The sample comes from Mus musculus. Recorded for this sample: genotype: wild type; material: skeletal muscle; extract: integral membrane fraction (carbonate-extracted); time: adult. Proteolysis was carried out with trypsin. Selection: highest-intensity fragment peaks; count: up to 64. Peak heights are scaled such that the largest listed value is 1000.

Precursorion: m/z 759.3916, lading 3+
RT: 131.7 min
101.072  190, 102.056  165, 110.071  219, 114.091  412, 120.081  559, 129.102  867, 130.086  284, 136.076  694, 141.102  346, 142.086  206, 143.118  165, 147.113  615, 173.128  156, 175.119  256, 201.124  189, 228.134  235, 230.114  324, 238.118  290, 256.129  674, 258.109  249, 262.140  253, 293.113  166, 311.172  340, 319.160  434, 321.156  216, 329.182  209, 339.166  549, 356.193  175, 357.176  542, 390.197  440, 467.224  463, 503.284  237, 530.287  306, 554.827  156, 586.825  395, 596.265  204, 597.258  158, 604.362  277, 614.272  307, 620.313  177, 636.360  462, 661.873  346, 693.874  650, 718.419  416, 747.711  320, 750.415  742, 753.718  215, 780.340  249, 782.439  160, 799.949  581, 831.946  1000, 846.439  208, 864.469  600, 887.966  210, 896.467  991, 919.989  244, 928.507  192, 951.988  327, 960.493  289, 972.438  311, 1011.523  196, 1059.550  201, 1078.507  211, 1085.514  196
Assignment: (fo)-INTQEYLDVLGRPM(ox)VLAGDK, 70%; alternatively (fo)-INTQEYLDVLGRP(ox)MVLAGDK, 15%
These differ only in where the modification sits.
From protein: Voltage-dependent calcium channel subunit alpha-2/delta-1 (Cacna2d1, O08532) | Protein positions: 421-440 | Organism: Mus musculus
Peaks accounted for (best match):
147.113,y1
262.140,y2
319.160,y3
390.197,y4
503.284,y5
846.439,y8
530.287,y10^2+
586.825,y11^2+
636.360,y12^2+
693.874,y13^2+
750.415,y14^2+
831.946,y15^2+
896.467,y16^2+
960.493,y17^2+
142.086,b1
256.129,b2
357.176,b3
614.272,b5
129.102,y1-H2O
130.086,y1-NH3
782.439,y8-CH4SO
554.827,y11-CH4SO^2+
604.362,y12-CH4SO^2+
661.873,y13-CH4SO^2+
718.419,y14-CH4SO^2+
799.949,y15-CH4SO^2+
864.469,y16-CH4SO^2+
951.988,y17-NH3^2+
238.118,b2-H2O
339.166,b3-H2O
467.224,b4-H2O
596.265,b5-H2O
114.091,a1
228.134,a2
329.182,a3
753.718,precursor-NH3^3+
230.114,int TQ
258.109,int QE
293.113,int EY
101.072,immonium Q
102.056,immonium E
136.076,immonium Y